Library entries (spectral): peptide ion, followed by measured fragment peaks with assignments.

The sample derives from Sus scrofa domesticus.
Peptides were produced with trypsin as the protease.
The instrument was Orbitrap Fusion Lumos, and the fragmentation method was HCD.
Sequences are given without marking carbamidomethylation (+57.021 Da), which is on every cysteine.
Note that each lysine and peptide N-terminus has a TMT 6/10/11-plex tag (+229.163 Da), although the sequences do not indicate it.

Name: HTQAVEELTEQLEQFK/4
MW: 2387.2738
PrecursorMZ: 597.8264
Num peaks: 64
120.0806 24 immonium F
142.0860 16
155.0812 12
197.1280 18 LT-H2O internal
203.1022 8 TE-CO internal
215.1386 13 LT internal
217.0814 8
225.1229 9 EL-H2O internal
227.1022 36
230.1697 51 cleaved tag
231.0970 17 TE internal
231.1123 9
240.0974 20 EQ-H2O internal
241.0814 10 EE-H2O internal
243.1334 8 EL internal
256.0922 11
258.1079 9 EQ internal
259.0919 15 EE internal
284.1236 24
284.6734 8
289.6656 12 b3-H2O(2+)
298.6712 31 b3(2+)
308.1600 12
317.1998 12
326.1706 11
334.1897 91 b4(2+)
367.2291 17 b1
369.7266 31
376.2756 100 y1
383.7240 36 b5(2+)
399.1505 10
433.2973 29
437.2028 9
448.2453 76 b6(2+)
468.2771 11 b2
477.3232 11
482.1877 13
483.1906 13
498.7690 8
500.1986 11
503.7612 10 b7-H2O(2+)
512.7665 100 b7(2+)
522.2758 15
523.3442 82 y2
580.3655 43
581.3687 59
610.8272 23 b9-H2O(2+)
619.8322 9 b9(2+)
621.3445 26
634.3767 26 y3-NH3
651.4029 46 y3
667.3722 56 b4
694.4525 10
734.4283 20
738.4454 8 a5
762.4341 12 y4-H2O
766.4404 55 b5
780.4448 32 y4
860.4741 11
893.5276 11 y5
895.4829 35 b6
941.4769 14
1024.5255 41 b7
1137.6097 13 b8
Certainty: confident, 99%

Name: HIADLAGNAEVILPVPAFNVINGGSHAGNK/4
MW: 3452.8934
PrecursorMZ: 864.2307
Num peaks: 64
120.0806 6 immonium F
136.0754 5
141.1019 10 PA-CO internal
169.0968 17 PA internal
169.1332 16 PV-CO internal
175.1186 6
181.5903 6
183.1488 5 LP-CO internal
197.1280 11 PV internal
201.0865 7 AE internal
201.1229 5
211.1436 6 LP internal
230.1697 43 cleaved tag
243.1083 10 AGN internal
262.1181 12 FN internal
316.1651 16 PAF internal
333.6920 42 b4(2+)
361.1865 5 FNV internal
367.2294 22 b1
376.2368 19
376.2756 17 y1
390.2341 33 b5(2+)
402.2133 7
413.1816 5
425.7528 28 b6(2+)
430.2081 33 PAFN internal
454.2634 35 b7(2+)
480.3133 16 b2
484.2547 5
488.7740 12
490.3186 7 y2
497.2875 11
501.2817 12
511.2849 64 b8(2+)
512.2501 7
529.2766 24 PAFNV internal
535.7807 5 y9(2+)
545.2770 5
546.8032 100 b9(2+)
547.3405 37 y3
551.3502 14 b3
588.8147 6
592.3226 8 y10(2+)
602.8118 19 b10-NH3(2+)
611.3246 34 b10(2+)
618.3774 27 y4
666.3773 66 b4
755.4357 14 y5
779.4611 33 b5
842.4667 9 y6
847.9438 9 y15-NH3(2+)
850.4979 36 b6
856.4567 22 y15(2+)
899.4893 9 y7
907.5195 24 b7
956.5102 29 y8
1021.5621 15 b8
1053.5270 9 y9-NH3
1070.5531 41 y9
1092.5986 11 b9
1183.6372 25 y10
1221.6423 22 b10
1320.7101 8 b11
1396.7478 5 y12
Certainty: confident, 99%